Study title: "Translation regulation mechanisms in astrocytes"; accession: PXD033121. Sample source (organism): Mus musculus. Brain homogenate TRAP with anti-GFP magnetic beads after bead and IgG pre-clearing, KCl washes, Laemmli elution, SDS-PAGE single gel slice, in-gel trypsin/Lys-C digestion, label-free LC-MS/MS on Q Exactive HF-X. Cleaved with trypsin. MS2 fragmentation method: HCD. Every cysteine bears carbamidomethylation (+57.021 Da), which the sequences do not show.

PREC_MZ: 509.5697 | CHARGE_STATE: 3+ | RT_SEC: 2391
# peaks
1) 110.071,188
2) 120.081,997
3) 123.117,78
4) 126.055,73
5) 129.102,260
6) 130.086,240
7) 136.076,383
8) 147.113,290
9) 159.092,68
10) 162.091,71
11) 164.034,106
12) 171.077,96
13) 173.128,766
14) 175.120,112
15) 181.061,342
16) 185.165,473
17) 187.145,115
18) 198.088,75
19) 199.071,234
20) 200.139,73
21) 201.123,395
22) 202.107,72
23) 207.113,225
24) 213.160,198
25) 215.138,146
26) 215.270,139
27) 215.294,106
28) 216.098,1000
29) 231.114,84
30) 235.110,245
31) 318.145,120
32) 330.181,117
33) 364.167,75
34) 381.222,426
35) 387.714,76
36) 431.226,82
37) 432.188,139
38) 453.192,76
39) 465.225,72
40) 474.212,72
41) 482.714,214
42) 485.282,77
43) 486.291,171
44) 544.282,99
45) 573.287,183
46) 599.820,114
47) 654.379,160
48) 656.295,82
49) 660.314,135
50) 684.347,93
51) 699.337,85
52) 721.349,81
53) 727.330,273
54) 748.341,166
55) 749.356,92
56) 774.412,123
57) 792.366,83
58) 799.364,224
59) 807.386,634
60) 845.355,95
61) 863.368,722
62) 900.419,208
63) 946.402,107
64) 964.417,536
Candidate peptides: {"SQFSLTN(+0.98)GM(+15.99)YPHK": "99%"}
Elemental formula: C67H99N17O22S | Calculated mass: 1525.6871 Da | Precursor mass error: +0.1 ppm | Intensity explained: 58% | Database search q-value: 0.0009 | From protein: Large ribosomal subunit protein eL6 (Rpl6, P47911) | Residues: 281-293 | Protein's organism: Mus musculus | Neutral mass: 1525.687 Da
Peak identities: {"216.10": "b2", "120.08": "imm(F)", "173.13": "int(SL-CO)", "863.37": "y7", "964.42": "y8", "381.22": "y3", "201.12": "int(SL)", "136.08": "imm(Y)", "147.11": "y1", "129.10": "y1-H2O", "130.09": "y1-NH3", "199.07": "b2-NH3", "482.71": "y8²⁺", "900.42": "y8-CH4SO", "110.07": "imm(H)", "748.34": "y6", "215.14": "int(LT)", "432.19": "y7²⁺", "187.15": "int(LT-CO)", "946.40": "y8-H2O", "544.28": "y4", "684.35": "y6-CH4SO", "656.30": "y11²⁺", "198.09": "b2-H2O"}